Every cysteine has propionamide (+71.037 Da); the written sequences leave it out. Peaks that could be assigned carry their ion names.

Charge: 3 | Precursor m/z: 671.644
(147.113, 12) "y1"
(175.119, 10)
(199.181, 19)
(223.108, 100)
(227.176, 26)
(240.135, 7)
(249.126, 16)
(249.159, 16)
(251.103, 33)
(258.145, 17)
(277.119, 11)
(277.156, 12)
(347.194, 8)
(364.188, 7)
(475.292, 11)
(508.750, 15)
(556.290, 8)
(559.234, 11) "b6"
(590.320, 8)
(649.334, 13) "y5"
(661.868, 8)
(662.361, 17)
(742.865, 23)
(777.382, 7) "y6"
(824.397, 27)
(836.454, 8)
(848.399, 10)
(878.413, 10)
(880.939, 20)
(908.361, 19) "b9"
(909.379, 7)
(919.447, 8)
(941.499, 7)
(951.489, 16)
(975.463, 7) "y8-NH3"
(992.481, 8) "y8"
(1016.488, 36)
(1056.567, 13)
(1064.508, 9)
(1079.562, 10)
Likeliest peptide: TPASSDFSDLNTQTNWTK
Assignment confidence: very likely, 90%
Modifications: none
Monoisotopic mass: 2011.9123 Da
Share of listed intensity explained: 12%
Bonds covered: 6 of 17
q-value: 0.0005
Source protein: NHS-like protein 1 (NHSL1, Q5SYE7)
Order taken from the database: T1-D6, F7-D9, N11-T12, T14-T17

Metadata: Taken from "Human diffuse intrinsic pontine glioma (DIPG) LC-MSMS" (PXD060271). The sample was taken from Homo sapiens. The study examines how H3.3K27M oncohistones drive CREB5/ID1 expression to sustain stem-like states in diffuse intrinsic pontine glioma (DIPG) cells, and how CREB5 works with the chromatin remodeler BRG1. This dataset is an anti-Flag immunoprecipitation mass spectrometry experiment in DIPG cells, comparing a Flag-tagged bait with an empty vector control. Protease used: trypsin. The peptide ions were fragmented by HCD; the mass spectrometer was Q Exactive HF.